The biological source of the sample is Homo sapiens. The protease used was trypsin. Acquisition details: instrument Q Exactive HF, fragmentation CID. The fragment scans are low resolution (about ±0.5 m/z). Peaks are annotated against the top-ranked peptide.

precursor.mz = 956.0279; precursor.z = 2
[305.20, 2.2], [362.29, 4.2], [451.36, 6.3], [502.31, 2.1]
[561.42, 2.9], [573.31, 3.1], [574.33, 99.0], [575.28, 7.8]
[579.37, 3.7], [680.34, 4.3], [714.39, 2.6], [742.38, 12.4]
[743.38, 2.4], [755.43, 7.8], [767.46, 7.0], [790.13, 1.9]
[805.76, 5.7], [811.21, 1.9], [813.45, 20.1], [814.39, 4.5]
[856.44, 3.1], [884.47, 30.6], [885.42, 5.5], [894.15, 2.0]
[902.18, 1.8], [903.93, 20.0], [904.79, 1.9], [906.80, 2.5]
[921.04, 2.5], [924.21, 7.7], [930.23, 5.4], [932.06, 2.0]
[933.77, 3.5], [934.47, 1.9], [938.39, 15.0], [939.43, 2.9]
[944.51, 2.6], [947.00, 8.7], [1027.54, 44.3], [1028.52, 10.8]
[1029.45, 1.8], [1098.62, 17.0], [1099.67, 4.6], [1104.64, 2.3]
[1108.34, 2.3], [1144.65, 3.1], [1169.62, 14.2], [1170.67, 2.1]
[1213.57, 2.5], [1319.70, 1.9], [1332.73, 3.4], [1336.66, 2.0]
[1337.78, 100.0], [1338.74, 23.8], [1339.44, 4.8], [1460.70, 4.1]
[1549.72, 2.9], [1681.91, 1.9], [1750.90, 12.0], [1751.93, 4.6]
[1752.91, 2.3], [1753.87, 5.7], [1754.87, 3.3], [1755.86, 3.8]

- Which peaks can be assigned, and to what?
  1337.78: y10
574.33: b3
1027.54: y6
884.47: b7
1338.74: y10 13C
813.45: b6
1098.62: y7
1169.62: y8
742.38: b5
1028.52: y6 13C
947.00: p-H2O^2
575.28: b3 13C
767.46: y4
451.36: y1
885.42: b7 13C
1099.67: y7 13C
814.39: b6 13C
680.34: y3
362.29: b1
1460.70: b12
579.37: y2
1332.73: b11
1144.65: b9
856.44: a7
1549.72: y12
561.42: y2-H2O
714.39: a5
1213.57: b10-H2O
743.38: b5 13C
1170.67: y8 13C
1319.70: y10-H2O

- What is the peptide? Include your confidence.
  [TMTpro]-GPDPAAAPYSTQK[TMTpro]
Est. probability: 0.99
Could also be: none close